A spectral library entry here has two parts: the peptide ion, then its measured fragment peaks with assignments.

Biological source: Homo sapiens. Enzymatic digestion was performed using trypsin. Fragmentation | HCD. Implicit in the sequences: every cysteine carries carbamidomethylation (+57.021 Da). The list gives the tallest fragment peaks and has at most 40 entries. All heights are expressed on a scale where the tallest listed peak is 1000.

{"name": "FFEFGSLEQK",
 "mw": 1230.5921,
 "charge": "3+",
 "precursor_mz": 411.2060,
 "data": {"101.072": [43, "immonium Q"], "102.056": [64, "immonium E"], "110.072": 82, "120.081": [1000, "immonium F"], "129.103": [178, "y1-H2O"], "130.066": 47, "130.087": [102, "y1-NH3"], "147.113": [203, "y1"], "159.092": 145, "173.129": [64, "internal SL-CO"], "185.165": 77, "199.181": 30, "201.124": [55, "internal SL"], "213.161": 50, "217.084": 47, "223.144": 23, "231.114": 82, "240.099": 26, "240.136": 57, "249.124": [142, "internal FE-CO"], "257.162": [56, "y2-H2O"], "258.145": [111, "y2-NH3"], "259.152": [49, "y4²⁺"], "267.150": [188, "a2"], "275.172": [80, "y2"], "277.119": [99, "internal FE"], "295.145": [119, "b2"], "317.219": 25, "330.164": [24, "internal SLE"], "369.178": 53, "386.205": [274, "y3-H2O"], "388.255": 51, "404.213": [97, "y3"], "424.190": [107, "b3"], "503.283": 88, "517.300": [112, "y4"], "604.328": [27, "y5"], "643.344": [50, "y6-H2O"], "689.351": 27, "790.403": [68, "y7-H2O"]}}
ID confidence: 99%

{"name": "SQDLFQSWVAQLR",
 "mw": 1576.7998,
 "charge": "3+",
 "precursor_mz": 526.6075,
 "data": {"101.072": [163, "immonium Q"], "102.056": 112, "104.053": 59, "105.066": 134, "110.072": 105, "120.081": [761, "immonium F"], "129.066": 64, "129.103": 252, "130.065": 321, "130.087": 65, "132.081": 102, "136.076": 185, "143.118": 91, "147.113": 86, "158.092": [62, "y1-NH3"], "159.092": [804, "immonium W"], "175.119": [398, "y1"], "187.087": 61, "201.087": 119, "201.124": [125, "internal DL-CO"], "215.139": 65, "216.098": [196, "b2"], "229.118": [91, "internal DL"], "246.124": [72, "internal SW-CO"], "271.177": [97, "y2-NH3"], "274.119": [82, "internal SW"], "276.135": [91, "internal FQ"], "288.204": [139, "y2"], "331.125": [290, "b3"], "416.214": [72, "a4"], "416.262": [154, "y3"], "444.209": [175, "b4"], "487.299": [1000, "y4"], "497.836": 85, "586.368": [883, "y5"], "591.277": [115, "b5"], "669.333": 55, "772.448": [201, "y6"], "837.423": 75, "859.479": [252, "y7"]}}
ID confidence: 99%

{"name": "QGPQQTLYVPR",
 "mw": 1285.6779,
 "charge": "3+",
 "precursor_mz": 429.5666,
 "data": {"101.071": [234, "a1"], "102.055": 67, "110.071": 140, "115.087": 61, "120.081": 341, "129.066": 64, "129.102": 307, "136.076": [308, "immonium Y"], "147.113": 103, "159.091": 75, "167.055": 122, "173.128": 175, "175.119": [240, "y1"], "189.087": 99, "201.123": 62, "208.953": 109, "217.081": 89, "226.118": [93, "internal PQ"], "235.144": 81, "255.144": [247, "a3"], "272.171": [381, "y2"], "283.140": [135, "b3"], "359.027": 690, "371.239": [220, "y3"], "393.187": [90, "b4-H2O"], "394.170": [98, "b4-NH3"], "411.197": [142, "b4"], "418.212": 60, "476.263": 111, "522.230": [60, "b5-NH3"], "534.303": [1000, "y4"], "539.256": [67, "b5"], "577.308": 153, "605.265": 75, "622.293": [103, "b6-H2O"], "623.278": [78, "b6-NH3"], "647.387": [179, "y5"], "672.413": 68, "724.378": 130, "743.441": 119}}
ID confidence: 99%